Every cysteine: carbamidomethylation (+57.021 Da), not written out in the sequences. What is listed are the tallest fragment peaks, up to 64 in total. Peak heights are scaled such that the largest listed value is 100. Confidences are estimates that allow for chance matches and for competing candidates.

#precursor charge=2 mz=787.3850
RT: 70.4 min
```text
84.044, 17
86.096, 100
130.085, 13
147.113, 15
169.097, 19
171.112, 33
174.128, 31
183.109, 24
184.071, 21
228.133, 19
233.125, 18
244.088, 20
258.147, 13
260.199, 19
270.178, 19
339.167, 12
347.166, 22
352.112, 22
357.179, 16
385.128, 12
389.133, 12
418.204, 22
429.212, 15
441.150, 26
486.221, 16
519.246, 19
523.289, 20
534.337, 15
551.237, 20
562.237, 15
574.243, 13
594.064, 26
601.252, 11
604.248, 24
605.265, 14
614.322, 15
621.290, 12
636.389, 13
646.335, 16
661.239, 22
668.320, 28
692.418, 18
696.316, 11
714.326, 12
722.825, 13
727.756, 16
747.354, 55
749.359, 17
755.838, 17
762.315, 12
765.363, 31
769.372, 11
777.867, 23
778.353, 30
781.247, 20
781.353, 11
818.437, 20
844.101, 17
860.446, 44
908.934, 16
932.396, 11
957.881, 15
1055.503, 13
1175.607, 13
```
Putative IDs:
#1 IGGEEDLIDLTAGDR [90%]
PTMs: none; Calculated mass: 1572.7631 Da; Error: -4.9 ppm; Matched intensity: 33%; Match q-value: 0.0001; Species: Haloferax mediterranei
Peak assignments:
84.04 → Imm-E-H2O
86.10 → Imm-L/I
171.11 → b(2)
228.13 → b(3)
339.17 → b(4)-H2O
347.17 → y(3)
357.18 → b(4)
418.20 → y(4)
486.22 → b(5)
519.25 → y(5)
601.25 → b(6)
614.32 → y(6)-H2O
696.32 → b(7)-H2O
714.33 → b(7)
747.35 → y(7)
860.45 → y(8)

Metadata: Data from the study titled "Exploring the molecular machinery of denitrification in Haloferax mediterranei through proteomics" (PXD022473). Taxon: Haloferax mediterranei ATCC 33500. Proteolytic enzyme: trypsin. MS2 fragmentation method: CID.